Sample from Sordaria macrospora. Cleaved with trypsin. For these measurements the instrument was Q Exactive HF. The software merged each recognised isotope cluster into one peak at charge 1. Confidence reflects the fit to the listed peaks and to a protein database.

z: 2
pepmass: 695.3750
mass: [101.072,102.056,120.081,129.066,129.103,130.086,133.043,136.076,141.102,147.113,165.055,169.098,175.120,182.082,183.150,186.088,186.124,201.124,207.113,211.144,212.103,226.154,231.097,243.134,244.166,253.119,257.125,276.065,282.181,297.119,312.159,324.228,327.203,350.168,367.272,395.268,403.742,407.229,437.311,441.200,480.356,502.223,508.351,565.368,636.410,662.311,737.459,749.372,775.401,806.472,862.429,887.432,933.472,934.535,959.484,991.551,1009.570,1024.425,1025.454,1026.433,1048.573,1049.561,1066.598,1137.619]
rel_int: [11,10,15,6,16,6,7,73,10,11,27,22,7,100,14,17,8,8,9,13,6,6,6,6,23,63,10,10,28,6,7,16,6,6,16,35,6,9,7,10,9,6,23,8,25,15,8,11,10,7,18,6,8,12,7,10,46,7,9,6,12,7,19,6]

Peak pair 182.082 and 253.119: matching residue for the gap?
The spacing comes out at 71.037. That corresponds to alanine (A), residue mass 71.037.

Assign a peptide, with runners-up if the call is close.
{"APIILQTSQGGAAY": 0.99}

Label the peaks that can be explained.
101.07: imm Q, 129.07: int(GA), 136.08: imm Y, 141.10: a2+, 169.10: b2+, 182.08: y1+, 183.15: int(PI-CO), 186.09: int(QG), 211.14: int(PI), 253.12: y2+, 257.13: int(GGAA), 282.18: b3+, 324.23: int(PII), 367.27: a4+, 395.27: b4+, 437.31: int(PIIL), 480.36: a5+, 508.35: b5+, 565.37: int(PIILQ), 636.41: b6+, 737.46: b7+, 806.47: b8-H2O+, 934.54: b9-H2O+, 991.55: b10-H2O+, 1009.57: b10+, 1048.57: b11-H2O+, 1049.56: b11-NH3+, 1066.60: b11+, 1137.62: b12+

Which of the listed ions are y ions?
y1 and y2.

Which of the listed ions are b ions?
b2, b3, b4, b5, b6, b7, b10, b11 and b12.

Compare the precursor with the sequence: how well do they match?
m/z calculated: 695.3723. Resulting error: +3.9 ppm.

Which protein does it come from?
Fructose-bisphosphate aldolase (SMACR_08213, A0A8S8ZDL3), residues 56 to 69.